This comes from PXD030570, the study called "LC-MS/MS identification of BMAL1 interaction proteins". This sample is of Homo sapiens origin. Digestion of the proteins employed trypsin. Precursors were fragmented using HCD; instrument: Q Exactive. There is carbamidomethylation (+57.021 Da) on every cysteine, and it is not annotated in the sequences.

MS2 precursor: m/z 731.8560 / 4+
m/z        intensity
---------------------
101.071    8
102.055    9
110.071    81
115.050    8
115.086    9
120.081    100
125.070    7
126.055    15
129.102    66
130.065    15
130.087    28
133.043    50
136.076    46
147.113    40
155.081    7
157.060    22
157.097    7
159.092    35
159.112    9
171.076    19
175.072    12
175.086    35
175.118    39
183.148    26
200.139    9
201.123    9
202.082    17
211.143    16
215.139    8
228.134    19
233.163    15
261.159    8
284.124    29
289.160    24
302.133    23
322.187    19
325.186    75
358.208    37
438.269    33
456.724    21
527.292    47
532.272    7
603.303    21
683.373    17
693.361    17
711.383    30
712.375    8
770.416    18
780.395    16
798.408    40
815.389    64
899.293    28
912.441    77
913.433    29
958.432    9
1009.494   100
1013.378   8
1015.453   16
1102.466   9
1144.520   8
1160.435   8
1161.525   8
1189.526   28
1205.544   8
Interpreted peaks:
147.113: y1
261.159: y3
358.208: y4
532.272: y6
603.303: y7
815.389: y9
912.441: y10
456.724: y10^2
1009.494: y11
527.292: b5
711.383: b7
798.408: b8
958.432: b9
1015.453: b10
1189.526: b12
129.102: y1-18
130.087: y1-17
693.361: b7-18
780.395: b8-18
770.416: a8
1161.525: a12
284.124: PDA internal
325.186: PLN internal
438.269: PLNI internal
133.043: imm. C(cam)
Candidate: [Delta:H(2)C(2)]-IRGSSPSSCGSSPLNITSTPPPDASSPGGK (confidence 0.40)
Measured neutral mass: 2923.395 Da